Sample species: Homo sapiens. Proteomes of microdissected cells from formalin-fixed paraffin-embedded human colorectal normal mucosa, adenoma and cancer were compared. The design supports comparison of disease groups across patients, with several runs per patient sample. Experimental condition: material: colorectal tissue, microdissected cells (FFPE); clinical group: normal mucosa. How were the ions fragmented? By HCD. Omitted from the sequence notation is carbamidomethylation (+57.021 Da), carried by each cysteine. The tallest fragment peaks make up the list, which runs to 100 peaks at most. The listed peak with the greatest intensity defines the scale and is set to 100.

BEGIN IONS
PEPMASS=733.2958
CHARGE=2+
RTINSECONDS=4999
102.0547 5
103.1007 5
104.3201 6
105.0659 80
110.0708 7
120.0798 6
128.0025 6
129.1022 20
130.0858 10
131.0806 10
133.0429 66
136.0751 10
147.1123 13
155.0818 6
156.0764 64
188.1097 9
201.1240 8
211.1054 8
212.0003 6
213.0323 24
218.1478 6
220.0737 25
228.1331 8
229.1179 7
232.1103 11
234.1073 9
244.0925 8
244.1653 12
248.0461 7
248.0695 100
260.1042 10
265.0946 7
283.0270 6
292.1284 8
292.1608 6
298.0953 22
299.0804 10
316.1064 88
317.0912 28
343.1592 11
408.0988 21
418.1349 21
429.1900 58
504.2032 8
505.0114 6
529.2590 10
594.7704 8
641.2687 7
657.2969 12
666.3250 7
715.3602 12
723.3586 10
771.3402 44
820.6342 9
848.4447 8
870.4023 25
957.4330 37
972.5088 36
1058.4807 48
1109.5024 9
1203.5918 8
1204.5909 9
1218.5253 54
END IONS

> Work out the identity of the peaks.
ion	m/z
y1	156.0764
y2	316.1064
y3	429.1900
y5	657.2969
y6	771.3402
y7	870.4023
y8	957.4330
y9	1058.4807
y10	1218.5253
b2	248.0695
b3	408.0988
y2-H2O	298.0953
a2	220.0737
int. EV-CO	201.1240
int. EV-H2O	211.1054
int. EV	229.1179
int. NE	244.0925
int. VNE	343.1592
imm E	102.0547
imm H	110.0708
imm C(cam)	133.0429

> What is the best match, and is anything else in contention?
SCCTSVNEVICH
Confidence: confident, 99%
Not ruled out: none found